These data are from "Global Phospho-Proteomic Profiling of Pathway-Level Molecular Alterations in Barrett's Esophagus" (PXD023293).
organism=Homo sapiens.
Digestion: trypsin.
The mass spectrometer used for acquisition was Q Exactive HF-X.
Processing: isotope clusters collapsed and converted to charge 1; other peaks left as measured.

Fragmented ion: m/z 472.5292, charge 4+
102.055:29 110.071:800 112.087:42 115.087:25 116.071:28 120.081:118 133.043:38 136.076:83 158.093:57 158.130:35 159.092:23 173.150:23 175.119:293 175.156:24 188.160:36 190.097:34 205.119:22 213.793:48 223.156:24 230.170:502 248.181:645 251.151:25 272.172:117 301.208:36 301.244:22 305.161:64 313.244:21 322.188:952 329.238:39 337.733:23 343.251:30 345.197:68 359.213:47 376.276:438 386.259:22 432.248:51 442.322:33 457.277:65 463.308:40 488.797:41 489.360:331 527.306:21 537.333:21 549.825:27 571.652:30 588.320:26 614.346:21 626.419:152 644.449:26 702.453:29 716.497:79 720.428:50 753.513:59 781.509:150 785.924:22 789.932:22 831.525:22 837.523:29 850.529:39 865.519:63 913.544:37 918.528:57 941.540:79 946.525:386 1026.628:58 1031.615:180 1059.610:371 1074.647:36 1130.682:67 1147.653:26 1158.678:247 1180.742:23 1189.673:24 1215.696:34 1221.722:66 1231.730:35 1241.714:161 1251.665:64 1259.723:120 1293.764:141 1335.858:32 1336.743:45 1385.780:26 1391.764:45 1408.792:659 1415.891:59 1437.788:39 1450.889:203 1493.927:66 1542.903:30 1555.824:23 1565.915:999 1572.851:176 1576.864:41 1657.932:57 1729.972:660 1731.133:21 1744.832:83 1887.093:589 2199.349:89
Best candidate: [TMT6plex]-DK[TMT6plex]YIK[TMT6plex]DDFR (99%)
PTMs: a TMT 6/10/11-plex tag on the N-terminus, a TMT 6/10/11-plex tag on K2 and a TMT 6/10/11-plex tag on K5
Molecular formula: C78[13C]12H142N17[15N]3O23
Calculated mass: 1886.0870 Da
Precursor mass error: +0.3 ppm
Intensity explained: 34%
Bonds covered: 7 of 8
Species: Homo sapiens
Neutral mass: 1886.088 Da
Fragment ions: 1565.915 = b7+, 322.188 = y2+, 1887.093 = precursor+, 230.170 = tag ion, 175.119 = y1+, 1450.889 = b6+, 120.081 = immonium F, 136.076 = immonium Y, 345.197 = b1+, 305.161 = y2-NH3+, 865.519 = b3+, 158.093 = y1-NH3+, 112.087 = immonium R-NH3, 1335.858 = b5+, 1542.903 = y8+, 702.453 = b2+, 837.523 = a3+, 588.320 = int(K[TMT6plex]DD)